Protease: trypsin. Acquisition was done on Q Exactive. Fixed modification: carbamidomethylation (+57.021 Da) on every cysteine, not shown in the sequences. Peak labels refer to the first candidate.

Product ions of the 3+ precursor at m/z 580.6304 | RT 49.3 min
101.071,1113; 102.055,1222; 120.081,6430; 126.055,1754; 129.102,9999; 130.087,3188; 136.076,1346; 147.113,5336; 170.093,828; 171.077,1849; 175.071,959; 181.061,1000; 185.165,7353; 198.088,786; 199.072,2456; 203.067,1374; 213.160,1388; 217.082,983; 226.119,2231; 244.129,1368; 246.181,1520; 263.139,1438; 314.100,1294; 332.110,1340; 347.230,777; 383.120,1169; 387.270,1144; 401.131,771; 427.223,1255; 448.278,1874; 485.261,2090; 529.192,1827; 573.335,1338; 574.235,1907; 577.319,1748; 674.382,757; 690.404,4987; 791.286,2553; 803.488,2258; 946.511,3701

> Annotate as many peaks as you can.
129.102 y1-18, 120.081 immonium F, 147.113 y1, 690.404 y6, 130.087 y1-17, 791.286 b7-18, 199.072 b2-17, 803.488 y7, 448.278 y4, 529.192 b5-18, 577.319 y5, 246.181 y2, 203.067 internal SD, 244.129 internal DK, 332.110 internal DSE, 314.100 b3-17, 102.055 immonium E, 101.071 a1, 217.082 internal SE, 175.071 internal SD-28, 198.088 b2-18, 347.230 y3, 401.131 b4-17

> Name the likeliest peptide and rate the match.
1) QSDSEFDKILETTVK: almost certain, 99%

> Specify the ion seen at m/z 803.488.
m/z 803.488 is assigned as y7, that is, the last 7 residues (ILETTVK), charge 1+.